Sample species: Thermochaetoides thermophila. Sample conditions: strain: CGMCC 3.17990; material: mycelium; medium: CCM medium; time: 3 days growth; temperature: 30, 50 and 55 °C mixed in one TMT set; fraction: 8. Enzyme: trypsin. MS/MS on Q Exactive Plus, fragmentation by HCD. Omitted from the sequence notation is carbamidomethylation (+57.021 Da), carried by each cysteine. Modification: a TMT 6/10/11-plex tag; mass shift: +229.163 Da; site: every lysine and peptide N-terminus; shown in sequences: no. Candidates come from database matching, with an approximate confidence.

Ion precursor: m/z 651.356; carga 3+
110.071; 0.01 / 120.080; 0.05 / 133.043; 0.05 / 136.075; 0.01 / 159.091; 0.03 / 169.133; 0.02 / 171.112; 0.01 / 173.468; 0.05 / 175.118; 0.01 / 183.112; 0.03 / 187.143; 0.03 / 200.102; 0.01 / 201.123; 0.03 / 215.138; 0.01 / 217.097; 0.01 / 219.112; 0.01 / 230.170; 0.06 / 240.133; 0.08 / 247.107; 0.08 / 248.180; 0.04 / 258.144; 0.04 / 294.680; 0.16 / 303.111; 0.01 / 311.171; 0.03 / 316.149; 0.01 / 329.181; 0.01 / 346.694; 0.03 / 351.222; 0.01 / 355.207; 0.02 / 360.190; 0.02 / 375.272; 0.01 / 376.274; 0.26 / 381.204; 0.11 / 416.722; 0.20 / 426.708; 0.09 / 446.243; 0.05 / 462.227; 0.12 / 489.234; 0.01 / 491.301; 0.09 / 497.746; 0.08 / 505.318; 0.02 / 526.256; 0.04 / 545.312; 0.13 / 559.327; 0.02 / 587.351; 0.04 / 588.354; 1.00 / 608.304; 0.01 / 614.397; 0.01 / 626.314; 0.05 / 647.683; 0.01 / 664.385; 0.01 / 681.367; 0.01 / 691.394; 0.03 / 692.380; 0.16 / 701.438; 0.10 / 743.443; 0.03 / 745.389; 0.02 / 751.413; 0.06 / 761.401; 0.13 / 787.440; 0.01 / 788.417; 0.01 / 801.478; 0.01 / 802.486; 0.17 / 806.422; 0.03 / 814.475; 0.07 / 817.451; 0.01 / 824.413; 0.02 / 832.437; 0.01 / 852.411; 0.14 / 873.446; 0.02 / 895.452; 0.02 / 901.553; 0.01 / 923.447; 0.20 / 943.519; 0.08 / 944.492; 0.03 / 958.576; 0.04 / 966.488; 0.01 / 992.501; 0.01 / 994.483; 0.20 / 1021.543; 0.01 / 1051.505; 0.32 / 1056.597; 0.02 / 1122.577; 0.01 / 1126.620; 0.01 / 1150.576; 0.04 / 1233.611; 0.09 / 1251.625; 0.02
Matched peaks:
376.27 → y(1) +K
491.30 → y(2) +D
588.35 → y(3) +P
294.68 → y(3)++
701.44 → y(4) +L
351.22 → y(4)++
802.49 → y(5) +T
901.55 → y(6) +V
958.58 → y(7) +G
446.24 → b(2) +TD
545.31 → b(3) +V
692.38 → b(4) +F
852.41 → b(5) +C
923.45 → b(6) +A
994.48 → b(7) +A
1051.51 → b(8) +G
1150.58 → b(9) +V
1251.63 → b(10) +T
1233.61 → b(10)-H2O
664.39 → a(4)
824.41 → a(5)
895.45 → a(6)
966.49 → a(7)
1122.58 → a(9)
183.11 → VT-H2O internal
187.14 → TL-CO internal
200.10 → AAG internal
201.12 → VT internal
215.14 → TL internal
240.13 → GVT-H2O internal
258.14 → GVT internal
303.11 → CAA internal
329.18 → AGVT internal
120.08 → imm(F)
133.04 → imm(C(cam))
230.17 → intact tag
Top hit: TDVFCAAGVTLPDK
Estimated confidence: secure
Next best: none
Mods: only the fixed ones | Calculated monoisotopic mass: 1951.0490 Da | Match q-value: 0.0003 | Species: Chaetomium thermophilum | Precursor neutral mass: 1951.046 Da | Order not fixed by the main ion series: T1-D2